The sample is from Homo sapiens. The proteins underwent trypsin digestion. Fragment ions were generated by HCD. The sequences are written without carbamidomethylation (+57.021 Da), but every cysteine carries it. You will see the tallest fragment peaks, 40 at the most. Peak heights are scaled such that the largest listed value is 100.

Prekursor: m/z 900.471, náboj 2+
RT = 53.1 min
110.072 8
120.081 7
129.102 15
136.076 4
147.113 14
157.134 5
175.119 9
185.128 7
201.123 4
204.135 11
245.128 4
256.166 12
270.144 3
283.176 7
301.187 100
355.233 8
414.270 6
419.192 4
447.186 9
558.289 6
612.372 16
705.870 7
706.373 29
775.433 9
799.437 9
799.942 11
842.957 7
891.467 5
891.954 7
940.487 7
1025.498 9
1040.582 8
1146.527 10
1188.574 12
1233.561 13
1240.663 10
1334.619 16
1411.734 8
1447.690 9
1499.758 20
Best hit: DSPFLAEHKYPTLPGK
P(correct): 99%
Formula: C84H126N20O24
Monoisotopic mass: 1798.9254 Da
Share of listed intensity explained: 68%
Bonds covered: 11 of 15
Residues whose order the peaks leave open: P3-F4, A6-E7, H8-K9, P11-T12
Peak identities: 147.113 y1, 204.135 y2, 301.187 y3, 414.270 y4, 612.372 y6, 775.433 y7, 1040.582 y9, 1240.663 y11, 799.437 y14²⁺, 842.957 y15²⁺, 447.186 b4, 1025.498 b9, 1188.574 b10, 1499.758 b13, 129.102 y1-H2O, 283.176 y3-H2O, 419.192 a4, 891.467 precursor-H2O²⁺, 891.954 precursor-NH3²⁺, 245.128 int(PF), 558.289 int(PFLAE), 110.072 imm H, 120.081 imm F, 136.076 imm Y, 799.942 y14²⁺+i
Likely also present: AIAVLTSGGDAQGMNAAVR (2+), giving 175.119 y1, 185.128 b2, 256.166 b3, 355.233 b4, 1146.527 y12, 1233.561 y13, 1334.619 y14, 1447.690 y15